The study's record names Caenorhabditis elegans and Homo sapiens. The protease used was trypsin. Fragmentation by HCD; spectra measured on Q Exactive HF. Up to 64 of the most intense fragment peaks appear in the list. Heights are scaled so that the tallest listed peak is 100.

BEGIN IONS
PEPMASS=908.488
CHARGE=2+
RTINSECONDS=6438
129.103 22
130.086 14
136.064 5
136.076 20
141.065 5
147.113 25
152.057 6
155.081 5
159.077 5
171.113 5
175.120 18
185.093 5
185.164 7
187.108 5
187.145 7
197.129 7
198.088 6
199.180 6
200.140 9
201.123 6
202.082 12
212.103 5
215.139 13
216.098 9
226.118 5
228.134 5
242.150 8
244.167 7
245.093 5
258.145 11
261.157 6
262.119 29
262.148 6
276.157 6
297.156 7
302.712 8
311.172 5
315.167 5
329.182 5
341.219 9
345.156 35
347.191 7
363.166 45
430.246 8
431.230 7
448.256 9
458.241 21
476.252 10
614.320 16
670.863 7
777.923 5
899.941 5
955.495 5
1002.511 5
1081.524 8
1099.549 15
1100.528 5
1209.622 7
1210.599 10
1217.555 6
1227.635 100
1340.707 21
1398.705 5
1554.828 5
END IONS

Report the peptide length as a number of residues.
Length: 16 residues.

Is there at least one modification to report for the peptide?
Nope.

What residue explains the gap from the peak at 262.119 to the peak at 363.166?
A residue mass of 101.048, that of threonine (T), matches the observed gap of 101.047.

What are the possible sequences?
FNTILPQAIRDEAAEK
Confidence: secure, 99%
Alternatives: none close

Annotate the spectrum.
* 129.103 = y1-H2O
* 130.086 = y1-NH3
* 147.113 = y1
* 187.145 = internal-TI-CO
* 197.129 = internal-TI-H2O
* 198.088 = internal-NT-H2O
* 215.139 = internal-TI
* 216.098 = internal-NT
* 226.118 = internal-PQ
* 245.093 = b2-NH3
* 258.145 = y2-H2O
* 262.119 = b2
* 276.157 = y2
* 297.156 = internal-PQA
* 329.182 = y3-H2O
* 345.156 = b3-H2O
* 347.191 = y3
* 363.166 = b3
* 448.256 = a4
* 458.241 = b4-H2O
* 476.252 = b4
* 614.320 = y11^2
* 670.863 = y12^2
* 777.923 = y14^2
* 1002.511 = y9
* 1209.622 = y11-H2O
* 1210.599 = y11-NH3
* 1227.635 = y11
* 1340.707 = y12
* 1554.828 = y14